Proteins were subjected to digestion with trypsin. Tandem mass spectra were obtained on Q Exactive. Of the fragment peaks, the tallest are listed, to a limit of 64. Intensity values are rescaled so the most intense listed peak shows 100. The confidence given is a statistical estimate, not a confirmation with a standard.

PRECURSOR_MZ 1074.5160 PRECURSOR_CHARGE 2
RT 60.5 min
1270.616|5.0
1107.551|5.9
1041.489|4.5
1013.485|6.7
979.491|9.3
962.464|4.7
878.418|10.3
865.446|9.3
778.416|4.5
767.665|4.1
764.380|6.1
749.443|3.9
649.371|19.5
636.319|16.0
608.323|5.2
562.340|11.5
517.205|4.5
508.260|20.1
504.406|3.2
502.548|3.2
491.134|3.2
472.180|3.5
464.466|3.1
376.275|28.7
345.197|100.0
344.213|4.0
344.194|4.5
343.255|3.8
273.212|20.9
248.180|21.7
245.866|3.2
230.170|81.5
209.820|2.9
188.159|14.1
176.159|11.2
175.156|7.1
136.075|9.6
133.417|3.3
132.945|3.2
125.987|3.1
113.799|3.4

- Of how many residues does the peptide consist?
  Number of residues: 14.

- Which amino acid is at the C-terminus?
  Residue: lysine (K).

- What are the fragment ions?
  345.197 is b1, 230.170 is tag ion, 376.275 is y1, 508.260 is b2, 649.371 is y4, 636.319 is b3, 562.340 is y3, 878.418 is b5, 136.075 is imm(Y), 979.491 is y7, 865.446 is y6, 1013.485 is a6, 764.380 is b4, 1107.551 is y8, 608.323 is a3, 1270.616 is y9, 962.464 is y7-NH3, 778.416 is y5, 1041.489 is b6

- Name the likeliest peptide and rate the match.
  (+229.16)-N(+0.98)YQQNYQNSESGEK(+229.16), very high, 98%

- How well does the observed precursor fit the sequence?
  +0.1 ppm, based on a calculated m/z of 1074.5159.

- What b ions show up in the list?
  b1, b2, b3, b4, b5 and b6.

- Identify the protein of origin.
  Y-box-binding protein 1 (YBX1, P67809), residues 157 to 170.

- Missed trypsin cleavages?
  Missed sites: 0.